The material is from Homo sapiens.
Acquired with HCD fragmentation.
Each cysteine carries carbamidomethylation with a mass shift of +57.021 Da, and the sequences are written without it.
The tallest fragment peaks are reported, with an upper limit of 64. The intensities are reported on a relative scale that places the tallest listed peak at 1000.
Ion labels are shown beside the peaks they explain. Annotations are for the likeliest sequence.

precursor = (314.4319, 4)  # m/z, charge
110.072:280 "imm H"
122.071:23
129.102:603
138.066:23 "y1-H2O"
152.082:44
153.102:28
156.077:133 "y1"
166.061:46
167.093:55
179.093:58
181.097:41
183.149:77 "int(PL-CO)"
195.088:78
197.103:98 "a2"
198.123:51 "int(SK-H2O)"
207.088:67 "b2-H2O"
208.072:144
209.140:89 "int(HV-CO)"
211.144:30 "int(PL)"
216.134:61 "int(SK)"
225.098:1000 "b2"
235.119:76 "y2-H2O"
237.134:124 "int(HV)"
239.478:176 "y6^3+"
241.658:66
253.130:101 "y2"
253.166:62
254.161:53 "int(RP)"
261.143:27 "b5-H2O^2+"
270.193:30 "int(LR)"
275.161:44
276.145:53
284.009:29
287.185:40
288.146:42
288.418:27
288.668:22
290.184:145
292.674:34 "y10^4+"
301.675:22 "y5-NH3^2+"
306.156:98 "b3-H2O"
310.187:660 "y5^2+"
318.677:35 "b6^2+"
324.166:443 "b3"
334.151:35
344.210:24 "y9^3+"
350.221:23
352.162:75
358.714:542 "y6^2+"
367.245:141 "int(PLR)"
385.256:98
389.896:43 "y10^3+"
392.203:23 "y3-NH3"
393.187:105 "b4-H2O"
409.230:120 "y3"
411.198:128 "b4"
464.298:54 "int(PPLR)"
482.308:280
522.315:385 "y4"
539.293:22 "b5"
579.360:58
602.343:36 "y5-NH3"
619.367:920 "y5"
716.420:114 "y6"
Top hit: SHVSKPPLRPH
Posterior probability: 99%
Share of listed intensity explained: 74%
Backbone bonds with an ion: 10 of 10
Protein match: Uronyl 2-sulfotransferase (UST, Q9Y2C2)
Protein positions: 366-376
Species: Homo sapiens
Measured neutral mass: 1253.698 Da